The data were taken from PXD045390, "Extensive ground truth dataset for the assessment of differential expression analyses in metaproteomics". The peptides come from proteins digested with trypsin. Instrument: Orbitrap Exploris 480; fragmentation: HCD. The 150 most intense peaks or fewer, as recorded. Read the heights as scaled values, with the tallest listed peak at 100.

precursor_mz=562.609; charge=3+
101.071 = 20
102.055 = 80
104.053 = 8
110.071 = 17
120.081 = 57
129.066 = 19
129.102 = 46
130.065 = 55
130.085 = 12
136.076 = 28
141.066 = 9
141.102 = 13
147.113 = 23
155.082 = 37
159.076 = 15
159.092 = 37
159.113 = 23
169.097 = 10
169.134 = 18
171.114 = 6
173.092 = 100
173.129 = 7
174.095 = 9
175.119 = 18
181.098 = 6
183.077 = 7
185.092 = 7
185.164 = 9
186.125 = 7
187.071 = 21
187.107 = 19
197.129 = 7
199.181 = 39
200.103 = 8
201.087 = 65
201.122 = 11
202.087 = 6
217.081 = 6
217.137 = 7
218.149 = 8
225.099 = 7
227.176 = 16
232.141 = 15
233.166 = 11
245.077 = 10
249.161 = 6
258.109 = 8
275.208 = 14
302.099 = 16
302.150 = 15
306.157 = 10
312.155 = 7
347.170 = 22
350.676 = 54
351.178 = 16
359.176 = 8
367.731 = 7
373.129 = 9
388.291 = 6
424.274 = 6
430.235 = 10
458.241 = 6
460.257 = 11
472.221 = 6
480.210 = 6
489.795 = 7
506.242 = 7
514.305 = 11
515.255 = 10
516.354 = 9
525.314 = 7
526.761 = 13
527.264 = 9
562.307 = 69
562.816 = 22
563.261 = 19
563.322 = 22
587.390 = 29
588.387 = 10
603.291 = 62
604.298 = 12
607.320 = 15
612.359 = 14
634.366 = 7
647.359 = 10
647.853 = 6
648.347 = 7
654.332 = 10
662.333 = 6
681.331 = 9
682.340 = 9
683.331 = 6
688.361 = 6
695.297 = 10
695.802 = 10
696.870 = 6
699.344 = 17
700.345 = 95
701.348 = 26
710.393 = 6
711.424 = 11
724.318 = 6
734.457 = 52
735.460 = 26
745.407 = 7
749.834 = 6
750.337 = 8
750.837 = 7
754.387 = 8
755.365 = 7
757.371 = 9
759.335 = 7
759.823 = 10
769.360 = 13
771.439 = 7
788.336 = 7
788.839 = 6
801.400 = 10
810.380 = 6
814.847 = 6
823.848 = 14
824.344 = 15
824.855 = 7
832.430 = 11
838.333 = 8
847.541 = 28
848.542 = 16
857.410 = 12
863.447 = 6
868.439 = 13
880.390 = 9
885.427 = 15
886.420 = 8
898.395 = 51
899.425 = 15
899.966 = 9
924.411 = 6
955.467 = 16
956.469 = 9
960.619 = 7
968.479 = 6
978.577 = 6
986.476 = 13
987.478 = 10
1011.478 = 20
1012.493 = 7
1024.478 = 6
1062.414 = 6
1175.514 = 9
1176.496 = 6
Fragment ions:
mz,ion
102.055,imm(E)
104.053,imm(M)
159.092,imm(W)
175.119,y1
302.150,y5(2+)
306.157,y2
312.155,b3-17
350.676,y6(2+)
351.178,y6(2+) isotope
472.221,internal PSWT
506.242,y4
603.291,y5
604.298,y5 isotope
681.331,b6-18
699.344,b6
700.345,y6
701.348,y6 isotope
801.400,y7
885.427,b7
986.476,b8
987.478,b8 isotope
Best candidate: KAEWPSWTPPAEMR
Match confidence: confident, 99%
Alternatives: -
Molecular formula: C77H112N20O21S
Theoretical neutral mass: 1684.8032 Da
Intensity explained: 22%
Backbone bonds with an ion: 7 of 13
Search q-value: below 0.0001
Residues whose order the peaks leave open: K1-S6, A11-E12
Likely interfering peptide: AEAGEDVLSHPHSEEEEILFAQIKK [z=5] - y1 147.113, b2 201.087, y2 275.208, y3 388.291, y4 516.354, y5 587.390, y6 734.457, y7 847.541, y8 960.619